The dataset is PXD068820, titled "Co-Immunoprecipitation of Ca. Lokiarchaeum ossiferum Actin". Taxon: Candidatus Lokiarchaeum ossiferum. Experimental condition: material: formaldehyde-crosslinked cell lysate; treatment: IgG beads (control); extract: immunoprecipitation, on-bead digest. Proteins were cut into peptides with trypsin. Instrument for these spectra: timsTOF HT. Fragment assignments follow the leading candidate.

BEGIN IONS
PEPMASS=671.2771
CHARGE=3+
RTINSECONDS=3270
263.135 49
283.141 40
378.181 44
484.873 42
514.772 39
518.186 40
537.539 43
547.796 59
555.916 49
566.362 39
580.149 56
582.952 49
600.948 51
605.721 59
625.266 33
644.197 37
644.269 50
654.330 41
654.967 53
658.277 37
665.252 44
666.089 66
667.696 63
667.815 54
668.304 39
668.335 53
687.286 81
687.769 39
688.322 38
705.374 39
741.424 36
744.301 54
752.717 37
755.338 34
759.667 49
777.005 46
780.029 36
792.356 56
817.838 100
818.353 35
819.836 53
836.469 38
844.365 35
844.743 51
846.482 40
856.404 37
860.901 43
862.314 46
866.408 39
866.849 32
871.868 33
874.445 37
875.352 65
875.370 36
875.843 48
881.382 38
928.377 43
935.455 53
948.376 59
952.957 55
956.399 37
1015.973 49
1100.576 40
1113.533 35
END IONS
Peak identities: 658.28 y9++, 744.30 y11++, 817.84 y12++, 875.35 y13++, 844.37 b7, 948.38 y14-NH3++
Putative peptide: VYN(deam)FDGFWHC(cam)MDTYR
Posterior probability: 0.55
Lower-ranked matches: -